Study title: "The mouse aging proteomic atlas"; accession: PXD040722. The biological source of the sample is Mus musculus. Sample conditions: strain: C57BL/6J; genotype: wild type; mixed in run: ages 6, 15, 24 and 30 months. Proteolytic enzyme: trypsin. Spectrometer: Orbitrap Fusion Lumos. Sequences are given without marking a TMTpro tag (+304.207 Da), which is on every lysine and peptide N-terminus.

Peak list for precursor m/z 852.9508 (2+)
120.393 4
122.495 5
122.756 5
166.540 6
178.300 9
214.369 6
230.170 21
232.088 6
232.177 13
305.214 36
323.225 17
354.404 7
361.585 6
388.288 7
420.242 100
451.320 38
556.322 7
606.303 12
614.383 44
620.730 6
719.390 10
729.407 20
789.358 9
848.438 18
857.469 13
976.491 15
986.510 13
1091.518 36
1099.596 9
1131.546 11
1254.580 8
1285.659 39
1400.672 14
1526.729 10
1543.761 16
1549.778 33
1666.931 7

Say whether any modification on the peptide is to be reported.
Yes. The peptide carries the following: deamidation on N1.

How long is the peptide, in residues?
Length: 9 residues.

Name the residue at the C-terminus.
K, that is, lysine.

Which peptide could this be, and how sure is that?
N(deam)GELEQDYK (prob. 99%)

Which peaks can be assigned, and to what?
b1: 420.24
y2: 614.38
y8: 1285.66
y1: 451.32
whole tag: 305.21
b7: 1091.52
y3: 729.41
b5: 848.44
b6: 976.49
y4: 857.47
y5: 986.51
b3: 606.30
b4: 719.39
y6: 1099.60
b8: 1254.58

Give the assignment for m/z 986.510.
The signal at m/z 986.510 corresponds to y5, namely the last 5 residues (EQDYK), charge 1+.

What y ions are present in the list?
y1, y2, y3, y4, y5, y6 and y8.